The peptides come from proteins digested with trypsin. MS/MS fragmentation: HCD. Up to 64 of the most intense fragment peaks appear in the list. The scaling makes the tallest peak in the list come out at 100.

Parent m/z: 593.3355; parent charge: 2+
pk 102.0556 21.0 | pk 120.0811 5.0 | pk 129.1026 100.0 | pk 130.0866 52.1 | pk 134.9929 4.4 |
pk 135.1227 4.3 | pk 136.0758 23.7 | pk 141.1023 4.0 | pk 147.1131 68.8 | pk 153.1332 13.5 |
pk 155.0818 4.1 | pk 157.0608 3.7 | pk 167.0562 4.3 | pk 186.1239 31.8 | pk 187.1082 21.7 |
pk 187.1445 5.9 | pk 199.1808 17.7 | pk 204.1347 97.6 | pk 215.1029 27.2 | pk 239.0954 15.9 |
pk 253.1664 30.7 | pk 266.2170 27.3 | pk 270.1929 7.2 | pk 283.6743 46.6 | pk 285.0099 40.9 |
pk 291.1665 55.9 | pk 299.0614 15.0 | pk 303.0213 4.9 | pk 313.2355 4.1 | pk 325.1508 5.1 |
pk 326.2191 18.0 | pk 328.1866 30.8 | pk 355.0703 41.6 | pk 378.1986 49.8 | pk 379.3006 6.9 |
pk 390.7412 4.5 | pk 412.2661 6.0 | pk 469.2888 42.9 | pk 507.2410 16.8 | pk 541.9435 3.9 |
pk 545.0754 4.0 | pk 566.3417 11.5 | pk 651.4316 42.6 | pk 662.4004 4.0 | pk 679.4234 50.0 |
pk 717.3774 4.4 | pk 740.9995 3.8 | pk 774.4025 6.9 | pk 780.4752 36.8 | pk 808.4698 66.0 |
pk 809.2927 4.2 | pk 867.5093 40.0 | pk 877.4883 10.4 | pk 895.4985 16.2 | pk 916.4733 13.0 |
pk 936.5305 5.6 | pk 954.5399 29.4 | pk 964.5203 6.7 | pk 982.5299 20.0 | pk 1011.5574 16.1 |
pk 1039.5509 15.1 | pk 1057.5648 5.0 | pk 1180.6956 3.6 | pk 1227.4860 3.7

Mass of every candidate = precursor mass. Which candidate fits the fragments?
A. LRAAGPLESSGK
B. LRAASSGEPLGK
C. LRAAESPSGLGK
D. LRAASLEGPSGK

Chosen: A (LRAAGPLESSGK).

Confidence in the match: very high, 99%
Assigned peaks: y1+ 147.11, y2+ 204.13, y3+ 291.17, y4+ 378.20, y5+ 507.24, y7+ 717.38, y8+ 774.40, y10+ 916.47, b2+ 270.19, b4+ 412.27, b5+ 469.29, b6+ 566.34, b6++ 283.67, b7+ 679.42, b8+ 808.47, b9+ 895.50, b10+ 982.53, b11+ 1039.55, y1-H2O+ 129.10, y1-NH3+ 130.09, y2-H2O+ 186.12, y2-NH3+ 187.11, b2-NH3+ 253.17, b7-NH3+ 662.40, b9-H2O+ 877.49, b10-H2O+ 964.52, a3+ 313.24, a7+ 651.43, a8+ 780.48, a9+ 867.51, a10+ 954.54, a11+ 1011.56, int. GP 155.08, imm(E) 102.06